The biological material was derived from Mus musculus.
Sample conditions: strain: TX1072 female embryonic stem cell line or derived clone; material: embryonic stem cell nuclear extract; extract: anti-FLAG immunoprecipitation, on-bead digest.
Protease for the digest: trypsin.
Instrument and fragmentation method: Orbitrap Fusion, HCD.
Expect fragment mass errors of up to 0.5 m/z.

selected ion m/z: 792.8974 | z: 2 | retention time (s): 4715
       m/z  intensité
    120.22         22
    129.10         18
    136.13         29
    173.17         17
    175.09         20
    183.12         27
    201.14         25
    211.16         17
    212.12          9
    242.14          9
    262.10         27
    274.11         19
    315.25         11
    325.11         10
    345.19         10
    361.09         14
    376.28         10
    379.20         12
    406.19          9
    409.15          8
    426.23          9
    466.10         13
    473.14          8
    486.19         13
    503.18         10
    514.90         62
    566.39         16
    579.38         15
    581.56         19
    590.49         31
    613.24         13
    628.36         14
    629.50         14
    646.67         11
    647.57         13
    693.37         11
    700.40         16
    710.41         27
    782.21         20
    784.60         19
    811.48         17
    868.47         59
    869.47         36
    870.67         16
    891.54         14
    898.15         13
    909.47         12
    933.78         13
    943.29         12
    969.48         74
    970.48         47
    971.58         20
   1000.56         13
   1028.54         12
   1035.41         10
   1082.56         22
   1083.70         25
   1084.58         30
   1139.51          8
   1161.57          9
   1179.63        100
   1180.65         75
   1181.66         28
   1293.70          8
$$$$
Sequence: GSFNPITGTMLSGFR
ID confidence: confident
Error: +2.3 ppm
Source protein: Mediator of RNA polymerase II transcription subunit 19 (Med19, Q8C1S0)
Residues: 139-153
Protein's organism: Mus musculus
Observed mass: 1583.780 Da
Cleavage: one end was not made by the enzyme
Order not shown by the fragments: G1-F3, G13-F14
Ions assigned: y1 175.09; y3 379.20; y4 466.10; y5 579.38; y6 710.41; y7 811.48; y8 868.47; y9 969.48; y10 1082.56; y11 1179.63; y11²⁺ 590.49; y12 1293.70; y12²⁺ 647.57; b4 406.19; b5 503.18; y6-NH3 693.37; y11-H2O 1161.57; b3-H2O 274.11; b5-NH3 486.19; b7-NH3 700.40; imm F 120.22; y8 isotope 869.47; y9 isotope 970.48; y11 isotope 1180.65